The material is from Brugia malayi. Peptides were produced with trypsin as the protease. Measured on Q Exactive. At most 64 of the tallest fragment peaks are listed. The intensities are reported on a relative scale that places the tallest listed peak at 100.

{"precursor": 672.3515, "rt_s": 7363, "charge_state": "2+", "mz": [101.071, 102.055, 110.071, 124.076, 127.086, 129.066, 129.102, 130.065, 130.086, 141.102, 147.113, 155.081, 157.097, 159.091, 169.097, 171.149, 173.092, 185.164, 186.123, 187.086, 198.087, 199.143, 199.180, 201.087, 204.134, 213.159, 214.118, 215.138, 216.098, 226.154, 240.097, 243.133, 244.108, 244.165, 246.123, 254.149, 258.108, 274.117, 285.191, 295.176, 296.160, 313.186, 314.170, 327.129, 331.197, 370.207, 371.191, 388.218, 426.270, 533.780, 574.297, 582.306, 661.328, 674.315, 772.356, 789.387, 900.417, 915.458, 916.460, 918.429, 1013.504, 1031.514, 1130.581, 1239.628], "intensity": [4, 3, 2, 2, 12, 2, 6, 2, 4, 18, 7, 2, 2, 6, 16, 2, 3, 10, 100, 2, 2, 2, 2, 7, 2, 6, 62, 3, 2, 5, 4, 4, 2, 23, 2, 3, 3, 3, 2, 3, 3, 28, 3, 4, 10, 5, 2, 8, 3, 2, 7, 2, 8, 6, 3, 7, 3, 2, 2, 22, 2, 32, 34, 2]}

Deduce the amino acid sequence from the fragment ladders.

Neutral mass 1342.688 Da (precursor m/z 672.3515, 2+).

y ladder, starting at 19.018 for water plus a proton, read from the C-terminus:
y1 147.113: +128.095 = K
y2 244.165: +97.052 = P
y3 331.197: +87.032 = S
y4 388.218: +57.021 = G
y5 574.297: +186.079 = W
y6 661.328: +87.031 = S
y7 789.387: +128.059 = Q
y8 918.429: +129.042 = E
y9 1031.514: +113.085 = L/I
y10 1130.581: +99.067 = V
Step from the final y ion to the whole peptide (MH+): 213.11 = a gap consistent with G + R, or N + V

b ladder from the N-terminus, baseline proton = 1.007:
b2 214.118: +213.111 = a gap consistent with G + R, or N + V
b3 313.186: +99.068 = V
b4 426.270: +113.084 = L/I
b? 1013.504: +587.234 = an open gap
Step from the last b ion to MH+ less water: 312.18 = an open gap

That gives (213.111 Da)VLEQSWGSPK; these steps do not settle the rest. L stands for leucine or isoleucine, which have the same mass.

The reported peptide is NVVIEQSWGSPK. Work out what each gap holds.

213.111: NV, 213.111 by calculation
The peptide's calculated mass is 1342.688 Da.

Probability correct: 0.99
Labelled peaks: 147.113 [y_1+] | 244.165 [y_2+] | 331.197 [y_3+] | 388.218 [y_4+] | 574.297 [y_5+] | 661.328 [y_6+] | 789.387 [y_7+] | 918.429 [y_8+] | 1031.514 [y_9+] | 1130.581 [y_10+] | 214.118 [b_2+] | 313.186 [b_3+] | 426.270 [b_4+] | 1013.504 [b_9+] | 129.102 [y_1-H2O+] | 130.086 [y_1-NH3+] | 226.154 [y_2-H2O+] | 314.170 [y_3-NH3+] | 370.207 [y_4-H2O+] | 371.191 [y_4-NH3+] | 772.356 [y_7-NH3+] | 900.417 [y_8-H2O+] | 295.176 [b_3-H2O+] | 296.160 [b_3-NH3+] | 186.123 [a_2+] | 285.191 [a_3+] | 171.149 [int. VV-CO] | 185.164 [int. VI-CO] | 198.087 [int. QS-H2O] | 199.143 [int. VV] | 213.159 [int. VI] | 215.138 [int. IE-CO] | 216.098 [int. QS] | 240.097 [int. EQ-H2O] | 243.133 [int. IE] | 244.108 [int. WG] | 246.123 [int. SW-CO] | 258.108 [int. EQ] | 274.117 [int. SW] | 101.071 [immonium Q] | 102.055 [immonium E] | 159.091 [immonium W]